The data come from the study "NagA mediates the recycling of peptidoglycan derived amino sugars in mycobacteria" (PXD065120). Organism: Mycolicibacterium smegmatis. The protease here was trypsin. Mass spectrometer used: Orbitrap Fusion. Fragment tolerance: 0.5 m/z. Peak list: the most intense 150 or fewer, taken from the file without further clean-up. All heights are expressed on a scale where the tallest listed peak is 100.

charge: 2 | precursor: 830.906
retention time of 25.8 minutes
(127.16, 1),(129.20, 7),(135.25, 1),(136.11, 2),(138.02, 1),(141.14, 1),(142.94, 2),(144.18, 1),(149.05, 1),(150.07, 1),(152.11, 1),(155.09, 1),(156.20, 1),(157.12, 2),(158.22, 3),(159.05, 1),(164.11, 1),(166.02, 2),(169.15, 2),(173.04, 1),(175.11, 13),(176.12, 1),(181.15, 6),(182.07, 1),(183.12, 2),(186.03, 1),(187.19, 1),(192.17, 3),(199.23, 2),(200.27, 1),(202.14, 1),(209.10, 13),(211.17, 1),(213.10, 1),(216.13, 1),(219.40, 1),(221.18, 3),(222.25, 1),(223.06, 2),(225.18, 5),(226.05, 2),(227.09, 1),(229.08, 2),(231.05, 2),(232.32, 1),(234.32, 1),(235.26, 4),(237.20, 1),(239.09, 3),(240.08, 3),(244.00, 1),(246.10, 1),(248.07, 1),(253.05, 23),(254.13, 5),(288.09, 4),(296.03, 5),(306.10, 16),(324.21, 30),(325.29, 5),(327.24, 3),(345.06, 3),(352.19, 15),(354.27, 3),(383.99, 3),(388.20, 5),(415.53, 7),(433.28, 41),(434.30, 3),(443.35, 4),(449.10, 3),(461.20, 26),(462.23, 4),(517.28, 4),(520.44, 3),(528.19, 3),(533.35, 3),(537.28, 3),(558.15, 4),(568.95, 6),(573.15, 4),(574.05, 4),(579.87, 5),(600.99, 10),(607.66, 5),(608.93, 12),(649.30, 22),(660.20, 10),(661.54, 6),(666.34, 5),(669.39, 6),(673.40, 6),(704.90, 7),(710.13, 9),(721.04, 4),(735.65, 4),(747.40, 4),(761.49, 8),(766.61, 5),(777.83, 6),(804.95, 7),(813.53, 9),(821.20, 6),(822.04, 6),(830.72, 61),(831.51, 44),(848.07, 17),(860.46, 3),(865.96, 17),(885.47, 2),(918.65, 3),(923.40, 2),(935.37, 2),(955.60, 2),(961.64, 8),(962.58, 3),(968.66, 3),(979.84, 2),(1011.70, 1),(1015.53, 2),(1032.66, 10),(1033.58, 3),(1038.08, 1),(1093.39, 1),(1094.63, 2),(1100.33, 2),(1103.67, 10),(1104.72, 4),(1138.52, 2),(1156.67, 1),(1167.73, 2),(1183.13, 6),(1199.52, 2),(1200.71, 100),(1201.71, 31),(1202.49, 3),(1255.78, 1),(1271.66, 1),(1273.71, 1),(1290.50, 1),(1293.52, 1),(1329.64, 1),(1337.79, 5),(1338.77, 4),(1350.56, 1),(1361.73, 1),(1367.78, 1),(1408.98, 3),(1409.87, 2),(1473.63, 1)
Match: HDAHPAATLTEEAAAR
Certainty: confident, 99%
Elemental formula: C69H109N23O25
Theoretical neutral mass: 1659.7965 Da
Share of listed intensity explained: 42%
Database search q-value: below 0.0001
From protein: 2-keto-3-deoxy-galactonokinase (2-dehydro-3-deoxygalactonokinase) (MSMEI_6015, I7GA80)
Measured neutral mass: 1659.797 Da
Ion assignments: 1200.71 -> y12 | 433.28 -> a4 | 1201.71 -> y12 isotope | 324.21 -> b3 | 461.20 -> b4 | 253.05 -> b2 | 306.10 -> b3-H2O | 175.11 -> y1 | 1103.67 -> y11 | 1032.66 -> y10 | 600.99 -> y12++ | 961.64 -> y9 | 388.20 -> y4 | 225.18 -> a2 | 1337.79 -> y13 | 517.28 -> y5 | 235.26 -> b2-H2O | 443.35 -> b4-H2O | 747.40 -> y7 | 462.23 -> b4 isotope | 1104.72 -> y11 isotope | 1338.77 -> y13 isotope | 1033.58 -> y10 isotope | 158.22 -> y1-NH3 | 860.46 -> y8 | 962.58 -> y9 isotope